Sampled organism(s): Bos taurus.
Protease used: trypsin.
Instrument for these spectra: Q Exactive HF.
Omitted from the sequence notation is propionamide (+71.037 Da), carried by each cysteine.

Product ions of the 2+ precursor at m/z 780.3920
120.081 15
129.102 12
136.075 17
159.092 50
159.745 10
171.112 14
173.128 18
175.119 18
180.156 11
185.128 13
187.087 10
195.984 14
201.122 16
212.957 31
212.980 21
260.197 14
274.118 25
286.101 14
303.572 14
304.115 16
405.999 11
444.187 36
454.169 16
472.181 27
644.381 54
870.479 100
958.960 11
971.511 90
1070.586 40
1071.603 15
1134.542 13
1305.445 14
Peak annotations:
y2 260.20
y5 644.38
y7 870.48
y9 1070.59
b3 304.12
y1-H2O 129.10
b3-H2O 286.10
b4-H2O 472.18
int(VT-CO) 173.13
int(VT) 201.12
int(SW) 274.12
imm W 159.09
Sequence: ESSWVTPEPCLLK, confident
Modifications: only the fixed ones
Elemental formula: C70H110N16O22S
Calculated mass: 1558.7701 Da
Bonds covered: 5 of 12
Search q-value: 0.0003
Protein match: IQ motif containing GTPase activating protein 2 (IQGAP2, A0AAA9TLU6)
Position in protein: 623-635
Species: Bos taurus
Neutral mass: 1558.769 Da
Order not fixed by the main ion series: E1-S3, V5-T6, P7-E8, P9-L11, L12-K13